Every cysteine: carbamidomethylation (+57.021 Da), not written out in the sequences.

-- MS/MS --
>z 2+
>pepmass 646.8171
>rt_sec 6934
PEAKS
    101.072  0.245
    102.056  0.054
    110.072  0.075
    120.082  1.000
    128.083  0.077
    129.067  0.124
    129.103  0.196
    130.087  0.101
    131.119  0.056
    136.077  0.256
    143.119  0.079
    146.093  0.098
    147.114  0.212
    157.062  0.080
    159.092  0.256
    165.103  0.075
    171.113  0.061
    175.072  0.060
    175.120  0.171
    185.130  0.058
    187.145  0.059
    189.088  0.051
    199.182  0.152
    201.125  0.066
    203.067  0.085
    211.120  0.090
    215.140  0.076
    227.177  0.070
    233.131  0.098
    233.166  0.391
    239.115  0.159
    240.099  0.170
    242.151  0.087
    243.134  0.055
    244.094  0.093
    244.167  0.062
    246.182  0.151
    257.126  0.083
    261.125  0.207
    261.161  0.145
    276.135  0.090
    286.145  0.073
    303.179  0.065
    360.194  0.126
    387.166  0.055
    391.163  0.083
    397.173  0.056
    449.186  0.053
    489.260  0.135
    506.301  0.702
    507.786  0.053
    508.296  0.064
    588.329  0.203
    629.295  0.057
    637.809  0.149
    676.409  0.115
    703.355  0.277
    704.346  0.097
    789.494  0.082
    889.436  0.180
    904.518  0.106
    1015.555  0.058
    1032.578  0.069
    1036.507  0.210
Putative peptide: QQFWDVWQR - 99%
Modified residues: none
Chemical formula: C61H81N17O15
Theoretical neutral mass: 1291.6098 Da
Share of listed intensity explained: 39%
Backbone bonds with an ion: 7 of 8
Source protein: Uncharacterized protein (CAALFM_C102650WA, A0A1D8PCU5)
Observed mass: 1291.620 Da
Peak annotations:
101.072 → a1
120.082 → imm F
159.092 → imm W
175.120 → y1
239.115 → b2-H2O
240.099 → b2-NH3
257.126 → b2
303.179 → y2
387.166 → b3-NH3
449.186 → int(FWD)
489.260 → y3
588.329 → y4
637.809 → p-H2O++
703.355 → y5
889.436 → y6
1036.507 → y7
Apparently also in the isolation window: IFQDLGIPYVK, charge 2, m/z 646.87; its peaks: y1 147.114, y2 246.182, b2 261.161, y4 506.301, y6 676.409, y7 789.494, y8 904.518, y9 1032.578

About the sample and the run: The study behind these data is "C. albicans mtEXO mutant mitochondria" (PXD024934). Taxonomy: Candida albicans. Sample conditions: material: isolated mitochondria; extract: FASP trypsin digest. Proteins were proteolysed with trypsin. The fragmentation method was HCD, and the measurements were made on LTQ Orbitrap Elite.